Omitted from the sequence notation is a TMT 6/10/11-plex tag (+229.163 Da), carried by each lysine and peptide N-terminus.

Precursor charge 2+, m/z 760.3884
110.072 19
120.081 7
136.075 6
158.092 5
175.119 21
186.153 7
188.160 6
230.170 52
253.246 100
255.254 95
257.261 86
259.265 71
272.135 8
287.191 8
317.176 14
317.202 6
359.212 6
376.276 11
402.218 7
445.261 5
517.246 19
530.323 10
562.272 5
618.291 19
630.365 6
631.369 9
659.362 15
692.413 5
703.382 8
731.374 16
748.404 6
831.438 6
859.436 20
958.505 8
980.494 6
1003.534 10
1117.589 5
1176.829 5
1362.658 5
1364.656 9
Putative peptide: GDDTLQVWSNR
Confidence: very strong
Could also be: nothing close
Modifications: only the fixed ones; Cleavages seen: 8 of 10; Protein's organism: Pisum sativum; Precursor neutral mass: 1518.762 Da; Residues the ladder does not order: W8-N10
Matched peaks: [(175.119, "y1"), (562.272, "y4"), (1003.534, "y8"), (287.191, "b1"), (402.218, "b2"), (517.246, "b3"), (618.291, "b4"), (731.374, "b5"), (859.436, "b6"), (958.505, "b7"), (158.092, "y1-NH3"), (272.135, "y2-NH3"), (703.382, "a5"), (831.438, "a6"), (230.170, "tag ion")]

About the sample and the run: The sample comes from Lathyrus oleraceus subsp. oleraceus. The digest was prepared with trypsin. The measurements were made on Q Exactive.